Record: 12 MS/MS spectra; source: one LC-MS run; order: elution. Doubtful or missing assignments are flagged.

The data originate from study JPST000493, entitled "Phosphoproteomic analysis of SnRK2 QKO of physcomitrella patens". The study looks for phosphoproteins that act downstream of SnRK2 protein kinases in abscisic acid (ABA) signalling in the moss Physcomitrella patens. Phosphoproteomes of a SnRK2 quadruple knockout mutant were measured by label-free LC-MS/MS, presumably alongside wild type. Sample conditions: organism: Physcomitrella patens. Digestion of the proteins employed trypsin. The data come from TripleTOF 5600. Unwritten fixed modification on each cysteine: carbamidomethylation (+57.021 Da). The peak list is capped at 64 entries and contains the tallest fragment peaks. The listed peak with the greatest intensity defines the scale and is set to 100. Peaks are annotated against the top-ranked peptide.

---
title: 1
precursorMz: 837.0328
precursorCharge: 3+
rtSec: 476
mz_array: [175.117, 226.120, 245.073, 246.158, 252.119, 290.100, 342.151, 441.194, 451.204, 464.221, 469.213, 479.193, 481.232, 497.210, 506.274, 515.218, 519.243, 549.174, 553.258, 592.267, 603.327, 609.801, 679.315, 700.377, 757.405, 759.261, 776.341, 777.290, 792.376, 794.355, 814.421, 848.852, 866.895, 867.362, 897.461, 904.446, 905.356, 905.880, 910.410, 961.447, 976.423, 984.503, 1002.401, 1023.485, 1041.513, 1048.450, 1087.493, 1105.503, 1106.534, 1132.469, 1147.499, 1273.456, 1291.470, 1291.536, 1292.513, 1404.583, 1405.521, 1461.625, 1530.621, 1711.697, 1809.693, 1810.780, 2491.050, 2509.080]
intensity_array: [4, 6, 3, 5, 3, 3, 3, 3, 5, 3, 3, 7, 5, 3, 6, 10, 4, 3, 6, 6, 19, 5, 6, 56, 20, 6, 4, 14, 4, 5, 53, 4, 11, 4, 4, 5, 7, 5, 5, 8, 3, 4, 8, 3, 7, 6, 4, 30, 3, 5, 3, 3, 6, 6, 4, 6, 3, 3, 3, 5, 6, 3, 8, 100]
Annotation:
- y1 +R, 175.117
- y2 +A, 246.158
- y4 +PY, 506.274
- y5 +P, 603.327
- y6 +P, 700.377
- y7 +G, 757.405
- y8 +G, 814.421
- y9 +M(ox), 961.447
- y9²⁺, 481.232
- y11 +GS, 1105.503
- y11²⁺, 553.258
- y12²⁺ +L, 609.801
- y17²⁺, 866.895
- y22²⁺, 1147.499
- b5, 497.210
- b7 +LS(ph), 777.290
- b9 +PQ, 1002.401
- b12 +SSD, 1291.470
- b13 +L, 1404.583
- b14 +G, 1461.625
- b18, 1809.693
- b18²⁺, 905.356
- b22²⁺, 1132.469
- y9-CH4SO, 897.461
- y11-CH4SO, 1041.513
- y11-H2O, 1087.493
- b5-H2O, 479.193
- b7-H3PO4, 679.315
- b15-H2O, 1530.621
- a5, 469.213
- precursor, 2509.080
- internal PQ, 226.120
- internal SSD, 290.100
Proposed sequence: SQSGHLS(ph)PQSSDLGSM(ox)GGPPPYAR (0.95)

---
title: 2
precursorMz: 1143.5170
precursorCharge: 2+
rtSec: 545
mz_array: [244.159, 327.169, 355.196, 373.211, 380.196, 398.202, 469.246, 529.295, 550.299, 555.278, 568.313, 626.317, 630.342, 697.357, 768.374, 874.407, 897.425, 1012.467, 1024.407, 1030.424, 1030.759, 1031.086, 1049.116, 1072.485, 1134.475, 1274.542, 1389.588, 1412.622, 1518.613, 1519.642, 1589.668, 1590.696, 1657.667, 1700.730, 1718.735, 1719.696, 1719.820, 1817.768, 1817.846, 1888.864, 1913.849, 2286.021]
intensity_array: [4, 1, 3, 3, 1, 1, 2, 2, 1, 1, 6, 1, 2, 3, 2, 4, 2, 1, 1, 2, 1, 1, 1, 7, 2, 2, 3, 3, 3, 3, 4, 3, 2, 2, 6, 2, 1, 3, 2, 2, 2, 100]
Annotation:
- y3 +EPK, 373.211
- y5 +GV, 529.295
- y6 +T, 630.342
- y8 +DE, 874.407
- y13, 1389.588
- y15 +AE, 1589.668
- y16 +E, 1718.735
- y17 +V, 1817.768
- y18 +A, 1888.864
- y21²⁺ +PSA, 1072.485
- b4, 327.169
- b5 +A, 398.202
- b6 +A, 469.246
- b7 +V, 568.313
- b8 +E, 697.357
- b9 +A, 768.374
- b10 +E, 897.425
- b11 +D, 1012.467
- b15, 1412.622
- b20, 1913.849
- y3-H2O, 355.196
- y16-H2O, 1700.730
- b5-H2O, 380.196
- b7-H2O, 550.299
- precursor, 2286.021
- internal PSAAVE, 555.278
Proposed sequence: AAPSAAVEAEDEGDVDETGVEPK (0.99)

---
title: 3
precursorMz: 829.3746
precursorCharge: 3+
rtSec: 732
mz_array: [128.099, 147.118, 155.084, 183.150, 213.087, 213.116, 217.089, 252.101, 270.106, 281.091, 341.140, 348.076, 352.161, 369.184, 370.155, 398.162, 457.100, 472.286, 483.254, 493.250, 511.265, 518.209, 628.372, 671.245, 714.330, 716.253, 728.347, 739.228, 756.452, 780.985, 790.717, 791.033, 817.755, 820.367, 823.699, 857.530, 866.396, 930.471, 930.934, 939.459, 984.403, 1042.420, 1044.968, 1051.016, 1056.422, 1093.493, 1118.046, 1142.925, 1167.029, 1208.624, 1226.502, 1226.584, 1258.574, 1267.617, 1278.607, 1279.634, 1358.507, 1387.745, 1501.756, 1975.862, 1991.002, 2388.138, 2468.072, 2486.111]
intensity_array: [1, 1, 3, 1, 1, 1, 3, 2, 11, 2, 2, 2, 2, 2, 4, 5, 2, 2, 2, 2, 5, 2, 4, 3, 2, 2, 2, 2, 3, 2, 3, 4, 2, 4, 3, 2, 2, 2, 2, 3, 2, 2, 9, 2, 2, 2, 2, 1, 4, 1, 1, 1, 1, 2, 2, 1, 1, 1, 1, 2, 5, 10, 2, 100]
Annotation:
- y4, 472.286
- y5 +R, 628.372
- y7 +TK, 857.530
- y14²⁺, 866.396
- y15²⁺ +E, 930.934
- y16 +D, 1975.862
- y17²⁺ +L, 1044.968
- b2 +GP, 155.084
- b3 +D, 270.106
- b5 +GA, 398.162
- b10, 984.403
- y16-H3PO4²⁺, 939.459
- y17-H3PO4, 1991.002
- b3-H2O, 252.101
- precursor-NH3³⁺, 823.699
- precursor, 2486.111
Proposed sequence: GPDGALDENDFTETS(ph)TKRPLDK (0.40); else GPDGALDENDFT(ph)ETSTKRPLDK (0.20); else GPDGALDENDFTET(ph)STKRPLDK (0.20); else GPDGALDENDFTETST(ph)KRPLDK (0.05)

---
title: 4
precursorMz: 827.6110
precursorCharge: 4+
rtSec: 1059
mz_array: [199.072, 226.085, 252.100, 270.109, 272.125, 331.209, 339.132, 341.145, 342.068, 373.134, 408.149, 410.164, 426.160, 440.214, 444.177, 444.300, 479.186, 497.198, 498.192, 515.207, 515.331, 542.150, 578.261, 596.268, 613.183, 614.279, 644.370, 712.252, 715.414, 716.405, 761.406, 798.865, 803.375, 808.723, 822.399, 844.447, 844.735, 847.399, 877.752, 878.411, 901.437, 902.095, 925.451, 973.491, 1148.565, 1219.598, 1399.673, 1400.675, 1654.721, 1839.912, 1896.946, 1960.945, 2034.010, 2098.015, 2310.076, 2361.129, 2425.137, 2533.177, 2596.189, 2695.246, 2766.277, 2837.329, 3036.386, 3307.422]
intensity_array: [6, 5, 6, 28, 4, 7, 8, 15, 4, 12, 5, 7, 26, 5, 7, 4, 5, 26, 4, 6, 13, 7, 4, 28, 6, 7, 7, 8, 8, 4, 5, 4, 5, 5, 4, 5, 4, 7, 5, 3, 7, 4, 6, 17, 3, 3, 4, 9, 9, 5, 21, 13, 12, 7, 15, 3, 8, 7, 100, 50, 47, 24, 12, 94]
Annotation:
- y3 +VGR, 331.209
- y4 +I, 444.300
- y5 +A, 515.331
- y6 +E, 644.370
- y7 +A, 715.414
- y8 +E, 844.447
- y9 +E, 973.491
- y13, 1400.675
- y15²⁺ +SR, 822.399
- y18 +GM(ox)I, 1960.945
- y19 +H, 2098.015
- y21 +PD, 2310.076
- y22³⁺ +N, 808.723
- y24 +GD, 2596.189
- y25 +V, 2695.246
- y26 +A, 2766.277
- y27 +A, 2837.329
- b3 +S(ph)SS, 342.068
- b5 +EA, 542.150
- b6 +A, 613.183
- b7 +V, 712.252
- y17-CH4SO, 1839.912
- y18-CH4SO, 1896.946
- y19-CH4SO, 2034.010
- y29-NH3, 3036.386
- b4-H3PO4, 373.134
- b5-H3PO4, 444.177
- b6-H3PO4, 515.207
- b7-H3PO4, 614.279
- precursor, 3307.422
- internal EAA, 272.125
Proposed sequence: S(ph)SSEAAVGDNPDHGM(ox)ISRPSQDEEAEAIVGR (0.70); else SS(ph)SEAAVGDNPDHGM(ox)ISRPSQDEEAEAIVGR (0.15); else SSS(ph)EAAVGDNPDHGM(ox)ISRPSQDEEAEAIVGR (0.15)

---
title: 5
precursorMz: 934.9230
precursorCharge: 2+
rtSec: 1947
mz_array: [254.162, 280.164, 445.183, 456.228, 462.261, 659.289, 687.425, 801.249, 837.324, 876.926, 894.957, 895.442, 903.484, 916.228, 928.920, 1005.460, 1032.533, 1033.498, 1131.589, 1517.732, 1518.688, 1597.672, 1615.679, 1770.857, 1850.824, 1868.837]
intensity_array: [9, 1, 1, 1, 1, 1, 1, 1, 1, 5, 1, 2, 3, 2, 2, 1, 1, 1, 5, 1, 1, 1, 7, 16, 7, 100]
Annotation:
- y6, 687.425
- y8 +SE, 903.484
- y9 +E, 1032.533
- y10 +V, 1131.589
- y14, 1615.679
- b2 +RP, 254.162
- b4 +SD, 456.228
- b7 +S(ph)DV, 837.324
- y14-H3PO4, 1517.732
- y14-H2O, 1597.672
- precursor, 1868.837
Proposed sequence: RPSDS(ph)DVESEALQVTR (0.75); else RPS(ph)DSDVESEALQVTR (0.10)

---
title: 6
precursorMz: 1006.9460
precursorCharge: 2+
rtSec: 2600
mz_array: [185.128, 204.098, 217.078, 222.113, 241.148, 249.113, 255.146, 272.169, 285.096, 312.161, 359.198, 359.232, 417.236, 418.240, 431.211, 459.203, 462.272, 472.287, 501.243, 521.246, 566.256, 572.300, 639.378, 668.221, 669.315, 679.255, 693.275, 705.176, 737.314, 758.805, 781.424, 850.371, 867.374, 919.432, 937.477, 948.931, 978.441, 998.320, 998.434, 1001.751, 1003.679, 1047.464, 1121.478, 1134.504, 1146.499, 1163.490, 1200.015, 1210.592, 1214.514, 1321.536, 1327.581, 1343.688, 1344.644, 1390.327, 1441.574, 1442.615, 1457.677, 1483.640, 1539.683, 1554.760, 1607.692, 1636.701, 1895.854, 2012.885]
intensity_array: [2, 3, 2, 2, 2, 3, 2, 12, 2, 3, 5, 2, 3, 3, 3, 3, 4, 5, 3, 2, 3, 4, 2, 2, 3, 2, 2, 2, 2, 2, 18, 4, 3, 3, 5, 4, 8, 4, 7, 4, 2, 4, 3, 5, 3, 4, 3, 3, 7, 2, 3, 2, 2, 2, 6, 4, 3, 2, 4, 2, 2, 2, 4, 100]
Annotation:
- y2 +PR, 272.169
- y3 +S, 359.198
- y4 +L, 472.287
- y7 +PPD, 781.424
- y10 +QSS(ph), 1163.490
- y12 +DY, 1441.574
- b4, 459.203
- b5 +L, 572.300
- b7 +DY, 850.371
- b8 +Q, 978.441
- y2-NH3, 255.146
- y9-H3PO4, 937.477
- y10-NH3, 1146.499
- b3-H2O, 312.161
- b6-H2O, 669.315
- b9-H2O, 1047.464
- b10-H3PO4, 1134.504
- b14-H2O, 1636.701
- a4, 431.211
- precursor-NH3²⁺, 998.434
Proposed sequence: LSEELDYQSS(ph)PPDLSPR (0.80); else LSEELDYQS(ph)SPPDLSPR (0.20)

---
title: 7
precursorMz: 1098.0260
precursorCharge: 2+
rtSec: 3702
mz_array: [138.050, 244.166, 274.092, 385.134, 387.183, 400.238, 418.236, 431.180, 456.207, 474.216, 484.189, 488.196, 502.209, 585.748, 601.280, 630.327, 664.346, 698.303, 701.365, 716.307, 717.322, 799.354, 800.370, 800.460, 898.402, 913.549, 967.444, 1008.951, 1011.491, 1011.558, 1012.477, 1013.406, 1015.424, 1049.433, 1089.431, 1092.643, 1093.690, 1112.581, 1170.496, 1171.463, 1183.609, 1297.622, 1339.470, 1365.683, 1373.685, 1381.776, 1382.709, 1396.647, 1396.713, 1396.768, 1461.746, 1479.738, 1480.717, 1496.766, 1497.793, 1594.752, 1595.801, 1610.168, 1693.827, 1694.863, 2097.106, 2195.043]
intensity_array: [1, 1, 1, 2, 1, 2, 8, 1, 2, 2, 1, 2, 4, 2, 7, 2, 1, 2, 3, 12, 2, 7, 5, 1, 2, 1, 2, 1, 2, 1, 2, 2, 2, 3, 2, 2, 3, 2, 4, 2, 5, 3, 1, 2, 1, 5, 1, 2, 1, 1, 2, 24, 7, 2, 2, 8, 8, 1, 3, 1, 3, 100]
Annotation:
- y7, 799.354
- y10 +TLV, 1112.581
- y11 +A, 1183.609
- y13 +QA, 1382.709
- y14 +P, 1479.738
- y15 +D, 1594.752
- y16 +V, 1693.827
- b4, 431.180
- b5 +A, 502.209
- b6 +V, 601.280
- b7 +D, 716.307
- b10 +PQA, 1012.477
- b13 +ATL, 1297.622
- b14 +V, 1396.713
- y8-H3PO4, 800.460
- y9-H3PO4, 913.549
- y13-NH3, 1365.683
- y14-H3PO4, 1381.776
- y14-H2O, 1461.746
- y15-H3PO4, 1496.766
- b7-H2O, 698.303
- a5, 474.216
- precursor, 2195.043
- internal VSAE, 387.183
Proposed sequence: VESDAVDPQAATLVSAES(ph)VVK (0.70); else VESDAVDPQAATLVS(ph)AESVVK (0.30)

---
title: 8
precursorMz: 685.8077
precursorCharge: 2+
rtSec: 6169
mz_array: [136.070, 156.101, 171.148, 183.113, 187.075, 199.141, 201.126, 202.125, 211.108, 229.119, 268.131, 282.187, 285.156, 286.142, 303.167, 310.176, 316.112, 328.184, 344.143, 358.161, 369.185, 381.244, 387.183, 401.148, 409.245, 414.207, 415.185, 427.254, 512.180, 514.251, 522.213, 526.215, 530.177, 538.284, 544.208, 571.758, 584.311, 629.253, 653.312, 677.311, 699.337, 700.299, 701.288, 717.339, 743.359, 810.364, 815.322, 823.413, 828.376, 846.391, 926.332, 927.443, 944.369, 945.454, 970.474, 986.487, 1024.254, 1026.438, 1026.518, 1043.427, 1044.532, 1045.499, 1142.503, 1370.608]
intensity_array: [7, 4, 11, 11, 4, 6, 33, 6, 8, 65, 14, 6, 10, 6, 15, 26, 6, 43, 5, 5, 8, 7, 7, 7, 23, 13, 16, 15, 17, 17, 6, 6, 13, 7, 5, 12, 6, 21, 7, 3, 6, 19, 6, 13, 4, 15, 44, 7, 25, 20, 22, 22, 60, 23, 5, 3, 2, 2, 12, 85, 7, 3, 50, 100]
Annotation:
- y3 +SS(ph)K, 401.148
- y4 +E, 530.177
- y5 +V, 629.253
- y6 +A, 700.299
- y7 +D, 815.322
- y8 +E, 944.369
- y9 +V, 1043.427
- y9²⁺, 522.213
- y10 +V, 1142.503
- y10²⁺, 571.758
- b2 +EV, 229.119
- b3 +V, 328.184
- b4 +V, 427.254
- b9, 970.474
- y3-H3PO4, 303.167
- y4-H2O, 512.180
- y7-H3PO4, 717.339
- y8-H3PO4, 846.391
- y8-H2O, 926.332
- y9-H3PO4, 945.454
- y10-H3PO4, 1044.532
- b2-H2O, 211.108
- b3-H2O, 310.176
- b4-H2O, 409.245
- b5-H2O, 538.284
- b6-H2O, 653.312
- b8-H2O, 823.413
- a2, 201.126
- precursor, 1370.608
- internal DAV, 286.142
- internal EDA, 316.112
- internal VEDA, 415.185
Proposed sequence: EVVVEDAVESS(ph)K (0.85); else EVVVEDAVES(ph)SK (0.10)

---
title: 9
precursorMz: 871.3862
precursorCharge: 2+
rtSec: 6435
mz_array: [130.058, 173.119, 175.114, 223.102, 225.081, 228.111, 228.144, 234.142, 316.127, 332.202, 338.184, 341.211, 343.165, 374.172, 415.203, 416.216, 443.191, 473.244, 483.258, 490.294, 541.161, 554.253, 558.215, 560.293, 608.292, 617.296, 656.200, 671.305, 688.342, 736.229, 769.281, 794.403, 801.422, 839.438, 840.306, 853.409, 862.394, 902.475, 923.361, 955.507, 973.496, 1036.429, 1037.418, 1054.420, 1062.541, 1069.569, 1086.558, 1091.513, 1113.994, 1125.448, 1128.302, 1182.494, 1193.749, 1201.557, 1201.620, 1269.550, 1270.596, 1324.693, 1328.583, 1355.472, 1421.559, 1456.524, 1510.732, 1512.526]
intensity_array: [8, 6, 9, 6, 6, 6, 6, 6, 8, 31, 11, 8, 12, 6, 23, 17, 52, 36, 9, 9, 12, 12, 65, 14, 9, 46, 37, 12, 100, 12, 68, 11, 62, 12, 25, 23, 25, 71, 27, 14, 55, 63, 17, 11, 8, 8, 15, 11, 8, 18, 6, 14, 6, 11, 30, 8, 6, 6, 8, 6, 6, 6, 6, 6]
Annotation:
- y5, 473.244
- y7 +GS, 617.296
- y8 +A, 688.342
- y9 +I, 801.422
- y10 +T, 902.475
- y11 +A, 973.496
- y13 +DL, 1201.620
- b4, 541.161
- b5 +D, 656.200
- b6 +L, 769.281
- b7 +A, 840.306
- b11, 1182.494
- b12 +S, 1269.550
- y11-H2O, 955.507
- y12-NH3, 1069.569
- b4-H3PO4, 443.191
- b5-H3PO4, 558.215
- b6-H3PO4, 671.305
- b8-H2O, 923.361
- b9-H2O, 1036.429
- b9-NH3, 1037.418
- precursor-H2O²⁺, 862.394
Proposed sequence: (pyro)-QYS(ph)VDLATIAGSGPSGR (0.90)

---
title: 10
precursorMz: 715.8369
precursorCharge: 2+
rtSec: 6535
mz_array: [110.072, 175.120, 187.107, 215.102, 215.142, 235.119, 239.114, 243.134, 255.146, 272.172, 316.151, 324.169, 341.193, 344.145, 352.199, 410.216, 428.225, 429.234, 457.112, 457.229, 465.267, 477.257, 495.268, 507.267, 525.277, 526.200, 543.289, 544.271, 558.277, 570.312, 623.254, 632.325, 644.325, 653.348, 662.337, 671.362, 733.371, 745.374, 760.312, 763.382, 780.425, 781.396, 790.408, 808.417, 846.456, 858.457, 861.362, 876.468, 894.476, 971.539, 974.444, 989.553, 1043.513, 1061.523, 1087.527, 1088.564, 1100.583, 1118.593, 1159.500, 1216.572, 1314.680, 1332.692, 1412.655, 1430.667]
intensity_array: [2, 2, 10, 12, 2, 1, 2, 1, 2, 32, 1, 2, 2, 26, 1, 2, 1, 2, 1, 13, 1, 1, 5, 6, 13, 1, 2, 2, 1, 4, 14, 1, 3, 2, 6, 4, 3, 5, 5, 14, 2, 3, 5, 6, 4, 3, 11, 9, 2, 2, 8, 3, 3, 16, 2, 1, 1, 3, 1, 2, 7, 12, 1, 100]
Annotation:
- y1 +R, 175.120
- y2 +P, 272.172
- y4 +SS(ph), 526.200
- y5 +P, 623.254
- y6 +H, 760.312
- y7 +T, 861.362
- y8 +I, 974.444
- y9 +I, 1087.527
- y9²⁺, 544.271
- y10 +E, 1216.572
- b2 +DV, 215.102
- b3 +E, 344.145
- b4 +I, 457.229
- b5 +I, 570.312
- b6 +T, 671.362
- b7 +H, 808.417
- b10 +PSS(ph), 1159.500
- y2-NH3, 255.146
- y3-H3PO4, 341.193
- y4-H3PO4, 428.225
- y5-H3PO4, 525.277
- y6-H3PO4, 662.337
- y7-H3PO4, 763.382
- y8-H3PO4, 876.468
- y9-H3PO4, 989.553
- y10-H3PO4, 1118.593
- b6-H2O, 653.348
- b7-H2O, 790.408
- b10-H3PO4, 1061.523
- a2, 187.107
- a3, 316.151
- a4, 429.234
- a7, 780.425
- precursor, 1430.667
- internal HP, 235.119
- internal TH, 239.114
- internal EI, 243.134
- internal ITH, 352.199
- Imm-H, 110.072
Proposed sequence: DVEIITHPSS(ph)PR (0.95)

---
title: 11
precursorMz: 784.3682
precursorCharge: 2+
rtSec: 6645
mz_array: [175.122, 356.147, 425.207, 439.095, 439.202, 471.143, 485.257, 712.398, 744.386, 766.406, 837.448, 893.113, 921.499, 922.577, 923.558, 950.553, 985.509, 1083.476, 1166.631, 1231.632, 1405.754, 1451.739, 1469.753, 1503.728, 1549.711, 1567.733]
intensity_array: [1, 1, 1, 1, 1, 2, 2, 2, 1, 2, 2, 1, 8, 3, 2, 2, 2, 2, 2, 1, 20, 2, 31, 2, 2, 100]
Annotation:
- y1 +R, 175.122
- y9, 1083.476
- b8, 766.406
- b9 +A, 837.448
- b10 +I, 950.553
- y9-H3PO4, 985.509
Proposed sequence: SGPSRPLAAIM(ox)S(ph)ER (0.90)

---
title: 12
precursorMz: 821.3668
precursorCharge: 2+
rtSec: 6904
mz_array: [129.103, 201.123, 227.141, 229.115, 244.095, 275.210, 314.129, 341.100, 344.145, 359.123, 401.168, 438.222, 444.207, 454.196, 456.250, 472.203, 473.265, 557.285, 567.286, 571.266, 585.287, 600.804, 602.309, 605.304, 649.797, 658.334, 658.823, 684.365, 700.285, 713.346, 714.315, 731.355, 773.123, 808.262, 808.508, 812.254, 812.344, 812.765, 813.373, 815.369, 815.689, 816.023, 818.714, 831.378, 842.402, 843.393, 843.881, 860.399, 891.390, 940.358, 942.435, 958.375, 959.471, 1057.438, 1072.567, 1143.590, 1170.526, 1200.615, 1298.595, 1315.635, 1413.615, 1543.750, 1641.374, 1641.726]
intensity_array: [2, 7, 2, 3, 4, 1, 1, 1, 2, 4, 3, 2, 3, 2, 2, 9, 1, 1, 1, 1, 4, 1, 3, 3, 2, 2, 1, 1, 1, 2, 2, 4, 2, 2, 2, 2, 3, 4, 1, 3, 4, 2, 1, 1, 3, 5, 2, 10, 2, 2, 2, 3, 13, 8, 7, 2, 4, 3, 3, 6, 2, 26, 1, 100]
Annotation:
- y2 +KK, 275.210
- y5 +ES(ph)E, 700.285
- y7 +EE, 958.375
- y8 +V, 1057.438
- y9 +I, 1170.526
- y11 +GA, 1298.595
- y11²⁺, 649.797
- y12 +D, 1413.615
- b2 +DI, 229.115
- b3 +D, 344.145
- b4 +G, 401.168
- b5 +A, 472.203
- b6 +I, 585.287
- b7 +V, 684.365
- b9 +EE, 942.435
- y1-H2O, 129.103
- y4-H3PO4, 473.265
- y5-H3PO4, 602.309
- y6-H3PO4, 731.355
- y7-H3PO4, 860.399
- y7-H2O, 940.358
- y8-H3PO4, 959.471
- y9-H3PO4, 1072.567
- y10-H3PO4, 1143.590
- y11-H3PO4, 1200.615
- y11-H3PO4²⁺, 600.804
- y12-H3PO4, 1315.635
- y12-H3PO4²⁺, 658.334
- b5-H2O, 454.196
- b6-H2O, 567.286
- a2, 201.123
- a5, 444.207
- precursor, 1641.726
- internal DGA, 244.095
Proposed sequence: DIDGAIVEEES(ph)EKK (0.99)